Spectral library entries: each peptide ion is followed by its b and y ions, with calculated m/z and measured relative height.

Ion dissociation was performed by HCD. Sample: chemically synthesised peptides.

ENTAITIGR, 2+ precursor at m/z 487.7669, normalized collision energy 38
175.1190:25 y1
232.1404:17 y2
244.0928:12 b2
345.1405:5 b3
345.2245:17 y3
446.2722:100 y4
559.3562:80 y5
630.3933:47 y6
731.4410:35 y7
845.4839:3 y8

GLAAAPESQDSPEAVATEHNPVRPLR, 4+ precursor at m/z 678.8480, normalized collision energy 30
171.1128:16 b2
175.1190:4 y1
242.1499:33 b3
313.1870:29 b4
384.2242:23 b5
430.5739:2 y11^3
494.7936:8 y8^2
559.3149:3 y9^2
562.6409:11 y15^3
609.8387:15 y10^2
645.3573:31 y11^2
694.8915:15 y12^2
701.6908:3 y19^3
730.4100:17 y13^2
777.0559:100 y21^3
794.9313:7 y14^2
800.7349:17 y22^3
825.4101:2 b9
843.4577:46 y15^2
886.9738:29 y16^2
944.4872:25 y17^2
1008.5165:8 y18^2
1052.0325:41 y19^2
1116.5538:10 y20^2
1165.0802:3 y21^2

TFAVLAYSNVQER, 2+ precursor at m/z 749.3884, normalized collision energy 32
175.1190:11 y1
249.1234:66 b2
304.1616:4 y2
320.1605:100 b3
419.2289:20 b4
432.2201:8 y3
531.2885:5 y4
532.3130:5 b5
603.3501:3 b6
645.3315:12 y5
732.3635:38 y6
895.4268:66 y7
966.4639:86 y8
1079.5480:73 y9
1178.6165:16 y10
1249.6536:17 y11

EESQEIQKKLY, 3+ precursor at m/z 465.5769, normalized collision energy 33
182.0812:71 y1
259.0925:10 b2
295.1652:37 y2
340.2105:5 y5^2
396.7525:29 y6^2
423.2602:35 y3
461.2738:42 y7^2
525.3031:24 y8^2
551.3552:33 y4
568.8192:100 y9^2
607.3248:5 b10^2
633.3405:6 y10^2
679.4138:30 y5
792.4978:23 y6
921.5404:23 y7

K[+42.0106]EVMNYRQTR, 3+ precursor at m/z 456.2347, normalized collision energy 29
175.1190:5 y1
300.1554:9 b2
362.1985:2 y5^2
399.2238:3 b3
404.2252:3 y3
419.2199:4 y6^2
484.7402:23 y7^2
534.2744:100 y8^2
598.7957:87 y9^2

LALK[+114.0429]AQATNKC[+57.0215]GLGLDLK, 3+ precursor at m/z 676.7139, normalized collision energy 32
147.1128:52 y1
185.1284:80 b2
260.1969:95 y2
298.2125:6 b3
375.2238:16 y3
540.3504:16 b4
545.3293:37 y5
559.3054:7 y10^2
609.8292:8 y11^2
611.3875:6 b5
645.3477:23 y12^2
658.4134:12 y6
709.3770:19 y13^2
715.4349:48 y7
744.8956:100 y14^2
865.9645:93 y15^2
875.4655:51 y8
884.9724:8 b16^2
922.5065:63 y16^2
958.0251:42 y17^2
1003.5605:20 y9
1117.6034:30 y10
1218.6511:22 y11
1289.6882:18 y12
1417.7468:9 y13
1488.7839:17 y14

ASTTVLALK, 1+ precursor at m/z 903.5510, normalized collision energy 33
147.1128:23 y1
159.0764:6 b2
260.1969:32 y2
331.2340:76 y3
361.1718:28 b4
444.3181:100 y4
460.2402:57 b5
543.3865:20 y5
573.3243:44 b6
644.3614:32 b7
745.4818:8 y7
757.4454:8 b8
832.5139:3 y8

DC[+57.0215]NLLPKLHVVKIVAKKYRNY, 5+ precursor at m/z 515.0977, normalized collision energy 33
182.0812:17 y1
276.0649:28 b2
364.5271:1 b9^3
372.1954:12 y5^2
385.5609:4 y9^3
390.1078:24 b3
436.2429:7 y6^2
452.2252:5 y3
461.2820:5 y11^3
471.7614:12 y7^2
494.3048:6 y12^3
503.1919:20 b4
521.2957:21 y8^2
539.9911:11 y13^3
546.2869:6 b9^2
577.6858:9 y14^3
577.8376:16 y9^2
595.8212:1 b10^2
610.3658:2 b16^3
615.2885:22 y4
616.2759:10 b5
620.3841:16 y15^3
641.8851:20 y10^2
652.7350:85 y16^3
653.0641:100 b17^3
690.4297:17 y17^3
691.4194:21 y11^2
728.1244:2 y18^3
740.9536:9 y12^2
743.3835:17 y5
809.4830:13 y13^2
866.0250:11 y14^2
871.4785:6 y6
930.0725:2 y15^2
942.5156:7 y7
978.5989:2 y16^2
979.0926:2 b17^2
1041.5840:4 y8
1154.6681:1 y9

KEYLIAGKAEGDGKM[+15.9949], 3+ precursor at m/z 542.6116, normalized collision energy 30
166.0532:100 y1
258.1448:13 b2
294.1482:10 y2
351.1697:40 y3
421.2082:17 b3
426.2000:10 y8^2
454.7108:20 y9^2
466.1966:7 y4
487.7871:17 b9^2
490.2293:40 y10^2
523.2181:43 y5
534.2922:33 b4
546.7713:47 y11^2
552.3084:10 b10^2
603.3134:37 y12^2
638.3326:33 b12^2
647.3763:33 b5
652.2607:33 y6
666.8433:7 b13^2
684.8450:67 y13^2
718.4134:30 b6
723.2978:50 y7
730.8908:40 b14^2
749.3663:73 y14^2
775.4349:13 b7
903.5298:10 b8
908.4142:20 y9
979.4513:23 y10
1092.5354:7 y11

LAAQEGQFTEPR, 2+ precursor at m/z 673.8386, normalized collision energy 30
175.1190:6 y1
185.1284:52 b2
256.1656:14 b3
272.1717:62 y2
384.2242:8 b4
401.2143:14 y3
482.2302:1 y8^2
502.2620:24 y4
513.2667:6 b5
546.2595:6 y9^2
570.2882:2 b6
581.7780:6 y10^2
649.3304:41 y5
698.3468:2 b7
777.3890:17 y6
834.4105:100 y7
845.4152:2 b8
963.4531:99 y8
1075.5055:5 b10
1091.5116:30 y9
1162.5487:33 y10
1233.5858:8 y11